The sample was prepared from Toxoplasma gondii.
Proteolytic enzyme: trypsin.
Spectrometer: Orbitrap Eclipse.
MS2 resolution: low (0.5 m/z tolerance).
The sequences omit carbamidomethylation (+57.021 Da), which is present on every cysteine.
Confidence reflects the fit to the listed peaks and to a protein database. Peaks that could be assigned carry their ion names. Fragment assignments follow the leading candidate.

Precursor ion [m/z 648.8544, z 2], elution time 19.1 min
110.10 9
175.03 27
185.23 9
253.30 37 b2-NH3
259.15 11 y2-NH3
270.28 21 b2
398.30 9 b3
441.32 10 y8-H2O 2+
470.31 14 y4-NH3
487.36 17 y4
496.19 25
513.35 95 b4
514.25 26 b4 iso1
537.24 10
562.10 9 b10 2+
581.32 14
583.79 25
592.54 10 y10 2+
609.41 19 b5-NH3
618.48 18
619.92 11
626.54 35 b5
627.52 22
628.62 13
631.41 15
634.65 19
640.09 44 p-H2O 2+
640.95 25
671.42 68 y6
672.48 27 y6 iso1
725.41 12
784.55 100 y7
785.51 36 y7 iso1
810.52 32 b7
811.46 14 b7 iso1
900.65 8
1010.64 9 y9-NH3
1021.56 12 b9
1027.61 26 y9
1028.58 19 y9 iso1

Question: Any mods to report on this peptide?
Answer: The answer is no.

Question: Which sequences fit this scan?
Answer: {"LRQDLPSPNTR": "confident"}

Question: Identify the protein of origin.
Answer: Uncharacterized protein (TGME49_235380, S8EZW4), residues 283 to 293.